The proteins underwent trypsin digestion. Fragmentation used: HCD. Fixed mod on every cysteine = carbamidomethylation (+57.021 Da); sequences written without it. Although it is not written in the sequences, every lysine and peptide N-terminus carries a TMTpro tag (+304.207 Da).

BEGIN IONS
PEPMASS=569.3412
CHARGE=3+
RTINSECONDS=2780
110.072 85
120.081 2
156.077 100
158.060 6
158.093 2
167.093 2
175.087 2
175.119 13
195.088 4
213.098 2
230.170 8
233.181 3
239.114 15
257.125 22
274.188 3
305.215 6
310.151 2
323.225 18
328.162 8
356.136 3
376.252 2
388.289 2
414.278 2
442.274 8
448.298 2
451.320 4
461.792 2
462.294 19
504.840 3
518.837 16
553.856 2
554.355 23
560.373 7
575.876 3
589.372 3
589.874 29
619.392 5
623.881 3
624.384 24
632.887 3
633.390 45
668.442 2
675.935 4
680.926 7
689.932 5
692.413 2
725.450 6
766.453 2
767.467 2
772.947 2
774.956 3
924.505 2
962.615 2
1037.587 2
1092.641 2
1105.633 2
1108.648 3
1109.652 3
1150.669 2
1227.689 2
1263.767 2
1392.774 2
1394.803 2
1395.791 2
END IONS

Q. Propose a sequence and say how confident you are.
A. KGEIAASIATH (0.99)

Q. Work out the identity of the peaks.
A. y1 156.08 | imm H 110.07 | b7²⁺ 633.39 | b6²⁺ 589.87 | b7-H2O²⁺ 624.38 | b5²⁺ 554.36 | y2 257.13 | b3²⁺ 462.29 | b4²⁺ 518.84 | y2-H2O 239.11 | y3 328.16 | b8-H2O²⁺ 680.93 | whole tag 305.22 | b9²⁺ 725.45 | b8²⁺ 689.93 | b10-NH3²⁺ 767.47 | y3-H2O 310.15

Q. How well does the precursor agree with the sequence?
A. m/z calculated: 569.3413. Resulting error: -0.1 ppm.

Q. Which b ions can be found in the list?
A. b3, b4, b5, b6, b7, b8 and b9.